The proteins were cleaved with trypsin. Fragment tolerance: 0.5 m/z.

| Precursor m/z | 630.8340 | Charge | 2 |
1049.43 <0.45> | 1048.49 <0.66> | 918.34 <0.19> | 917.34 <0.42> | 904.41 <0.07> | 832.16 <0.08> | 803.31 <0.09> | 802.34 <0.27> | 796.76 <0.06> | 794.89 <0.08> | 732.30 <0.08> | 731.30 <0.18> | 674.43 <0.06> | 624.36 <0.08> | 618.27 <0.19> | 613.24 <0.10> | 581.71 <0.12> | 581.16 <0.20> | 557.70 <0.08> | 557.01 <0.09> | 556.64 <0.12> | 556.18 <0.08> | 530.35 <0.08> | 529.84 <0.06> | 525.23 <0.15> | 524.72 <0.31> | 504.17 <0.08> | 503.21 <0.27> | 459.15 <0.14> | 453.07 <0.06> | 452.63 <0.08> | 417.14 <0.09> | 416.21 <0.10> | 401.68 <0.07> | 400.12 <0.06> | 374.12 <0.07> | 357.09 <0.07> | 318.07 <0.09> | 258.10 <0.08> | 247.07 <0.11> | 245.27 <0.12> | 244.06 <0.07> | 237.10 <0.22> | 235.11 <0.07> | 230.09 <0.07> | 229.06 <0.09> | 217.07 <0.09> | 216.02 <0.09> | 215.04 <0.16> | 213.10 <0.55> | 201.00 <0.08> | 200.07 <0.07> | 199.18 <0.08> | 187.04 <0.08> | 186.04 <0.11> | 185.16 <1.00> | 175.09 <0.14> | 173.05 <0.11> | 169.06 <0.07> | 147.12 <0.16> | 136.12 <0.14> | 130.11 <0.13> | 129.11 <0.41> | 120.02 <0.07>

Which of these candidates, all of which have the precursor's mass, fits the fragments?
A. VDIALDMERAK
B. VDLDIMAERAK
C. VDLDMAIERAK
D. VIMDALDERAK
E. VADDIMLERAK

It's D: VIMDALDERAK. Ion matches (b and y): 7 for A, 7 for B, 6 for C, 15 for D and 5 for E.

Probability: 99%
Assignments:
  129.11 y1-H2O
  147.12 y1
  185.16 a2
  201.00 y2-NH3
  213.10 b2
  374.12 y3
  401.68 y7++
  459.15 b4
  503.21 y4
  504.17 y4 iso1
  524.72 y9++
  581.16 y10++
  618.27 y5
  731.30 y6
  732.30 y6 iso1
  802.34 y7
  803.31 y7 iso1
  917.34 y8
  918.34 y8 iso1
  1048.49 y9
  1049.43 y9 iso1